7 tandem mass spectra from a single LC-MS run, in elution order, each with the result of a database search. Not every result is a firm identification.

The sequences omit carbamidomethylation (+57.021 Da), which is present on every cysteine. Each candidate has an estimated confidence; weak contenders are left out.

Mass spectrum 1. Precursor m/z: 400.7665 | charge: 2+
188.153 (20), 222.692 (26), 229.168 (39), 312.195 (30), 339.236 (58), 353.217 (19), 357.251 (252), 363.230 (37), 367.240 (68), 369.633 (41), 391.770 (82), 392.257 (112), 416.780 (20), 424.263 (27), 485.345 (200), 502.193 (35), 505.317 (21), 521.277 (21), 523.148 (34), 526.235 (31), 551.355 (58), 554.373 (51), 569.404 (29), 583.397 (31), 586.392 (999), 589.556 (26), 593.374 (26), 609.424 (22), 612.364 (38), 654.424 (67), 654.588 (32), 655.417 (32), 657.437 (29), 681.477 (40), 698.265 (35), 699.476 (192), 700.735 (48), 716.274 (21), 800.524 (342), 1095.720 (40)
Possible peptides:
* TLTKPIK [probable]
Peaks accounted for: 357.25 [y3]; 485.35 [y4]; 586.39 [y5]; 699.48 [y6]; 654.42 [b6]; 392.26 [parent-NH3(2+)]; 800.52 [parent]

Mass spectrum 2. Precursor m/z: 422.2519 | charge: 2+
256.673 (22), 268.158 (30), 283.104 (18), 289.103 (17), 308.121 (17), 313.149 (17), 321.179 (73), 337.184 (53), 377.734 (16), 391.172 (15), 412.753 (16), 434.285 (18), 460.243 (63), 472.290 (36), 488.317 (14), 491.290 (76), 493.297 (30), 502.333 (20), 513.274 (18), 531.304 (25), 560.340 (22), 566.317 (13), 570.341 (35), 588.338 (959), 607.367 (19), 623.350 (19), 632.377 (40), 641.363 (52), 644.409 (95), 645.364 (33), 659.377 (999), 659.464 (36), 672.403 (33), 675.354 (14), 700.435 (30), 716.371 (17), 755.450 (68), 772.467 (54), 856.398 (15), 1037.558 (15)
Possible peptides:
* AIAPGLSSK [probable]
Peaks accounted for: 321.18 [y3]; 491.29 [y5]; 588.34 [y6]; 659.38 [y7]; 772.47 [y8]; 641.36 [y7-H2O]; 377.73 [y8-H2O(2+)]

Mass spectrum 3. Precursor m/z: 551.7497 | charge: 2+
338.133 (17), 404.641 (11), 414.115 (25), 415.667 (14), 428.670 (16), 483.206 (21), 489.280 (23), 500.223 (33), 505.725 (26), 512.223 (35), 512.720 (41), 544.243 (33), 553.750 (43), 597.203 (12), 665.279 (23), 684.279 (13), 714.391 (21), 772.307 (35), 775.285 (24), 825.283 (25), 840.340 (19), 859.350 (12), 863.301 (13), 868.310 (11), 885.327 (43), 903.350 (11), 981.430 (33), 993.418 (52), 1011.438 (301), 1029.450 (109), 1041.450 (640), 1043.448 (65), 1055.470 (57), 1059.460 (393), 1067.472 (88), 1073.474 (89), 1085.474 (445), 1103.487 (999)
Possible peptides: unassigned

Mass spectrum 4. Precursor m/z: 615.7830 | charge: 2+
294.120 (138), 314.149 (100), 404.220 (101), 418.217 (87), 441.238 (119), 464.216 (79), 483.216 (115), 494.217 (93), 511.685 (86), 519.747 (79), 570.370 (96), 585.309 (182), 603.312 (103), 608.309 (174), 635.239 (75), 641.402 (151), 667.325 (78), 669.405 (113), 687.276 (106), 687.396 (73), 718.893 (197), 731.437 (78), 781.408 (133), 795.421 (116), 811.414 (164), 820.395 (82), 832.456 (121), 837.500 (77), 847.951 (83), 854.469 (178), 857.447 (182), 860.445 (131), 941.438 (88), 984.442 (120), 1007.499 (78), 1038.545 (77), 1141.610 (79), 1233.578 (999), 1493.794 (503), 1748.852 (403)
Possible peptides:
* VFEEYVDSSR [possible]
Peaks accounted for: 464.22 [y4]; 984.44 [y8]

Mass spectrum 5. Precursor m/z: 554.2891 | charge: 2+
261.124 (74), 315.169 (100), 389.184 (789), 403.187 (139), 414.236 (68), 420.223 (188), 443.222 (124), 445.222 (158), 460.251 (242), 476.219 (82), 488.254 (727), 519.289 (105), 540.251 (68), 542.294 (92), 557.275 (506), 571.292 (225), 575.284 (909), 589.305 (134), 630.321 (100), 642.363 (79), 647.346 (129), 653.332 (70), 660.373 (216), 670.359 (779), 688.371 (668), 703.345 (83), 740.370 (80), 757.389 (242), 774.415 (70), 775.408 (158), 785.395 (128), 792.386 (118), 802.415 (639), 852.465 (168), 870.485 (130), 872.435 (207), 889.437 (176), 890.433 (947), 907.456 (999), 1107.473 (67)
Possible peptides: no peptide assigned

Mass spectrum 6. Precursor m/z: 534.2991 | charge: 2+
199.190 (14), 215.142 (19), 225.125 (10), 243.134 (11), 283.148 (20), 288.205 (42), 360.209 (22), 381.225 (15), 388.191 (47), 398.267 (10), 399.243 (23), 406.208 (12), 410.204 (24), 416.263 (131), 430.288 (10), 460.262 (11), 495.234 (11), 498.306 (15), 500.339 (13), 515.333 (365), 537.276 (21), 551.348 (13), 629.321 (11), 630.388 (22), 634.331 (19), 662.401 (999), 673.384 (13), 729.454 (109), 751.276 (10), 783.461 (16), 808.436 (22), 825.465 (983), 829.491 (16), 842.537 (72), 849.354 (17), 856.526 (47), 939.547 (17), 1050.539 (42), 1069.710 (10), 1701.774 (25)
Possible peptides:
* ELYFVQLR [probable]
Peaks accounted for: 288.21 [y2]; 416.26 [y3]; 515.33 [y4]; 662.40 [y5]; 825.47 [y6]; 243.13 [b2]; 498.31 [y4-NH3]; 808.44 [y6-NH3]; 225.13 [b2-H2O]; 388.19 [b3-H2O]; 634.33 [b5-H2O]; 215.14 [a2]

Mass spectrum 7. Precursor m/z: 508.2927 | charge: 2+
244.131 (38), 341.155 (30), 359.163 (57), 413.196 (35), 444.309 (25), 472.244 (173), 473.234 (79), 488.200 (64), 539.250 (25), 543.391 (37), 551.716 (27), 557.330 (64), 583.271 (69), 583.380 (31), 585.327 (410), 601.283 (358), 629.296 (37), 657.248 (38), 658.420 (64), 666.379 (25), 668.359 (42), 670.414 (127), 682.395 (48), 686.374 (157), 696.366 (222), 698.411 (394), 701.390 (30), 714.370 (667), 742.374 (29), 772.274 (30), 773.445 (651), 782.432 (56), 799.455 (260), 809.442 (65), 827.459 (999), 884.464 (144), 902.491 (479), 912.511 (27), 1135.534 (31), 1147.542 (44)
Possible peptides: unknown

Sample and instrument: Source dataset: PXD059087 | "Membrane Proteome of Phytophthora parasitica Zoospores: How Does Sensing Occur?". Sample species: Phytophthora nicotianae. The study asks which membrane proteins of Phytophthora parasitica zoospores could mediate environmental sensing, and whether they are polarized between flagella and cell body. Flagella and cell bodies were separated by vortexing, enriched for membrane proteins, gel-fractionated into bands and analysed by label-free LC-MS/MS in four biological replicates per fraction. Recorded for this sample: material: zoospore flagella membrane fraction; time: zoospore stage; medium: V8 liquid medium, then 2% water agar for 7 days, zoospores released in water; extract: membrane-enriched (Mem-PER), SDS-PAGE gel band in-gel tryptic digest. Protein digestion was performed with trypsin. Data acquired on timsTOF Pro.